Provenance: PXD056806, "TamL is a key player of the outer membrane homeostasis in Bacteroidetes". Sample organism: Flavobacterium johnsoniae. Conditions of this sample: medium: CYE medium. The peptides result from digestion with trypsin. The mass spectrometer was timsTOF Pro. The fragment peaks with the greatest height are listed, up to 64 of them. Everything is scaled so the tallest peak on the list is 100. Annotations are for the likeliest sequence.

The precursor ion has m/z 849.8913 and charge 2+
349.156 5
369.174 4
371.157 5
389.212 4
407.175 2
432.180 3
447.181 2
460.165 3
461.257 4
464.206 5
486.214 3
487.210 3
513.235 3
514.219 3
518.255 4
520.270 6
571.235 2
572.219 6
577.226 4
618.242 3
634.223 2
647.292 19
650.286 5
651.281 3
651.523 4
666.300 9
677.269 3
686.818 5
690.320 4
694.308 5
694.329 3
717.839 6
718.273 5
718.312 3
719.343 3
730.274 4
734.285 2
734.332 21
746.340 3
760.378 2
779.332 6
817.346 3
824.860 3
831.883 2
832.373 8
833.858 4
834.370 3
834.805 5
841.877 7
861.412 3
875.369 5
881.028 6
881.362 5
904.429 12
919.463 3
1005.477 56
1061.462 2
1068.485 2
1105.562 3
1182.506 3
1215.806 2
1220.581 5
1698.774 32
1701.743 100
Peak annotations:
* 1005.477 = y(9)+
* 1698.774 = parent+
* 734.332 = y(6)+
* 647.292 = y(5)+
* 904.429 = y(8)+
* 717.839 = y(13)++
* 694.308 = b(6)+
* 577.226 = b(5)-H2O+
* 389.212 = y(3)+
* 518.255 = y(4)+
* 834.370 = b(8)-H2O+
* 677.269 = b(6)-NH3+
Candidate sequences:
- YTTNDVTGISEEQNK [99%]
Modified residues: none
Matched intensity: 36%
Bonds covered: 7 of 14
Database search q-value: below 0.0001
Protein: Alanine--tRNA ligase (alaS, A5FIP9)
Protein positions: 273-287
Observed mass: 1697.768 Da